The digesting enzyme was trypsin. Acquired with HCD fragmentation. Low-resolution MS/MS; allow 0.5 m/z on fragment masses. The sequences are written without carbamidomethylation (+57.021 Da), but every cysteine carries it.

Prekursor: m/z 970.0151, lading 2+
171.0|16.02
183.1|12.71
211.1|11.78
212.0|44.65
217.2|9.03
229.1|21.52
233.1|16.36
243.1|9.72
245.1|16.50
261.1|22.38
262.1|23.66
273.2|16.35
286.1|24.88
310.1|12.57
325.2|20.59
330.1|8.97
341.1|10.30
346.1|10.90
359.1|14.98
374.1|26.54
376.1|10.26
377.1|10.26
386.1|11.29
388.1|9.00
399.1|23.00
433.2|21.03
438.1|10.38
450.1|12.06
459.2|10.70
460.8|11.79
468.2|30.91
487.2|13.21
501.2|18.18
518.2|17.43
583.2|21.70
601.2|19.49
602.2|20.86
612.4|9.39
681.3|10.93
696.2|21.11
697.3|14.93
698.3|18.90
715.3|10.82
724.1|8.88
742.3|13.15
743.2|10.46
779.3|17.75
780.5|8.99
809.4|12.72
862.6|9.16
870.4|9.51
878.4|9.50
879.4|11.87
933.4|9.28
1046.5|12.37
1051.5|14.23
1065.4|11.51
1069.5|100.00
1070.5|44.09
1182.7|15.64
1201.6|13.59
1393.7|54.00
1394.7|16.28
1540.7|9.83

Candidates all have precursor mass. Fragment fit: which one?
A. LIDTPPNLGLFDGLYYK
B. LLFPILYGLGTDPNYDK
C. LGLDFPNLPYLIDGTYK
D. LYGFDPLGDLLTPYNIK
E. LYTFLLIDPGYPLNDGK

Option: C; peptide: LGLDFPNLPYLIDGTYK. Matches (b and y ions) = 1 for A, 3 for B, 14 for C, 1 for D and 2 for E.

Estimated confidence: almost certain, 99%
Fragment matches:
171.0 → b(2)
310.1 → y(2)
399.1 → b(4)
468.2 → y(4)
518.2 → a(5)
583.2 → y(5)
696.2 → y(6)
809.4 → y(7)
870.4 → b(8)
1051.5 → y(9)-H2O
1069.5 → y(9)
1070.5 → y(9) 13C
1182.7 → y(10)
1393.7 → y(12)
1394.7 → y(12) 13C
1540.7 → y(13)